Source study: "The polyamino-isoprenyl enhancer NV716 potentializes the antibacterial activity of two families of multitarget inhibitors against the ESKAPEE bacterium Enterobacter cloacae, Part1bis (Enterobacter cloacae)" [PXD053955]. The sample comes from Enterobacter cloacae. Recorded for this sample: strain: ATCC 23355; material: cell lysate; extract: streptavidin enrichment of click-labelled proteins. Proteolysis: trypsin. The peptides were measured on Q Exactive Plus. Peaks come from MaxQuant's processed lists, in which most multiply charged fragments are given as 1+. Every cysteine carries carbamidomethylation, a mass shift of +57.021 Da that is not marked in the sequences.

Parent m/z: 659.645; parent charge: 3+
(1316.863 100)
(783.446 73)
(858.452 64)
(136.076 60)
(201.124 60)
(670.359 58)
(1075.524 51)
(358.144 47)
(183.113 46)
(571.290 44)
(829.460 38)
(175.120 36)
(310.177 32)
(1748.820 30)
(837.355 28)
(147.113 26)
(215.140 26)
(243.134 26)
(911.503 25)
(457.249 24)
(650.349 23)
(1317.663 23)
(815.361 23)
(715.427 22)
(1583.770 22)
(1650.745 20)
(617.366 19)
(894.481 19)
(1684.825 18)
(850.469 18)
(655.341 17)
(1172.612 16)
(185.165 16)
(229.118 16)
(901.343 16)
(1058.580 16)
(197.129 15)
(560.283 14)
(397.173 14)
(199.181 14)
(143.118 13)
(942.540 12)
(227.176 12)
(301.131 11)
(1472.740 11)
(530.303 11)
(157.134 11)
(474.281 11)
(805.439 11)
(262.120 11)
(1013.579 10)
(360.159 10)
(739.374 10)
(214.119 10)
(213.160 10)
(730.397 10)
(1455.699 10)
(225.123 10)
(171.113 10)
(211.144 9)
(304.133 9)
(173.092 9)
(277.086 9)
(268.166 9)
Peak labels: y1 (147.113), y2 (310.177), y3 (457.249), y4 (571.290), y5 (670.359), y6 (783.446), y7 (911.503), y8 (1058.580), y9 (1172.612), y10²⁺ (655.341), y11 (1472.740), y13 (1748.820), b2 (229.118), y7-NH3 (894.481), y11-NH3 (1455.699), y12-H2O (1583.770), y13-CH4SO (1684.825), b3-H2O (358.144), b7-H2O (901.343), b13-NH3 (1650.745), a2 (201.124), int LV-CO (185.165), int LV (213.160), int VN (214.119), int NF (262.120), int M[Oxidation]E (277.086), int YH (301.131), imm(Y) (136.076)
Candidate sequences:
1) EVM[Oxidation]EYHNFQLVNFYK, high
Share of listed intensity explained: 48%; Source protein: Adenylosuccinate synthetase (purA, A0A144JD77); Protein positions: 178-192; Protein's organism: Enterobacter cloacae; Order not fixed by the main ion series: E1-V2, M3-E4